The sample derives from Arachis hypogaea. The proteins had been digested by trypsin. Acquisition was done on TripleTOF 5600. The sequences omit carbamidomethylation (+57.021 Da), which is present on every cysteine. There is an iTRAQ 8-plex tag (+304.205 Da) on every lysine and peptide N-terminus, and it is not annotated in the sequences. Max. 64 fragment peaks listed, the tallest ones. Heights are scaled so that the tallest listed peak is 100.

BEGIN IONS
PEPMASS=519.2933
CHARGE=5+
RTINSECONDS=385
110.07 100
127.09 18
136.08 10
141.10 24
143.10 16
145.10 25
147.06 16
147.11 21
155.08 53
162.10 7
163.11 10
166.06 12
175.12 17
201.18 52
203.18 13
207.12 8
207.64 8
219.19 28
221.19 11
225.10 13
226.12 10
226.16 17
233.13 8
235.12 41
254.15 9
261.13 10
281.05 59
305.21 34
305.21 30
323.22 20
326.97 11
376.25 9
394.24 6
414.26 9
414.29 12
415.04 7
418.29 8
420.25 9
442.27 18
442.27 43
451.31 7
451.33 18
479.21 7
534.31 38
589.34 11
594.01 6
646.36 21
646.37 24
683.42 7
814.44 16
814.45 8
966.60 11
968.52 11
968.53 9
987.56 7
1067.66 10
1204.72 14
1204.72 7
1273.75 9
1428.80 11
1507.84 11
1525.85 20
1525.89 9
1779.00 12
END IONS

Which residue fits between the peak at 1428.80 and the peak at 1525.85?
Observed difference: 97.05. Matching residue: proline (P). Residue mass: 97.05.

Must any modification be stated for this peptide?
No modification to report.

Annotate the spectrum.
y1 +R (175.12) | y4 +PYV (534.31) | y5 +K (966.60) | y6 +T (1067.66) | y7 +H (1204.72) | y8²⁺ +S (646.37) | y9 +H (1428.80) | y10 +P (1525.85) | y13 +PGV (1779.00) | b1 +H (442.27) | b2 +F (589.34) | b3 +G (646.36) | b5 +PA (814.45) | b7 +PG (968.52) | y8-H2O (1273.75) | y10-H2O (1507.84) | internal GPA (226.12) | internal PGV (254.15) | H immonium (110.07) | Y immonium (136.08) | cleaved tag (305.21)

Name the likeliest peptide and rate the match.
HFGPAPGVPHSHTKPYVR
Reliability: 99%

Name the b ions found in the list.
b1, b2, b3, b5 and b7.

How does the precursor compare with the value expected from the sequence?
The calculated value is m/z 519.2940, and the resulting error is -1.3 ppm.

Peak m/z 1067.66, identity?
Ion y6 is the peak at m/z 1067.66: the last 6 residues (TKPYVR), charge 1+.

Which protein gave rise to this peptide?
Large ribosomal subunit protein uL15/eL18 domain-containing protein (Ahy_B08g093248, A0A444Y5M8), residues 618 to 635 (shared; other genes: 5).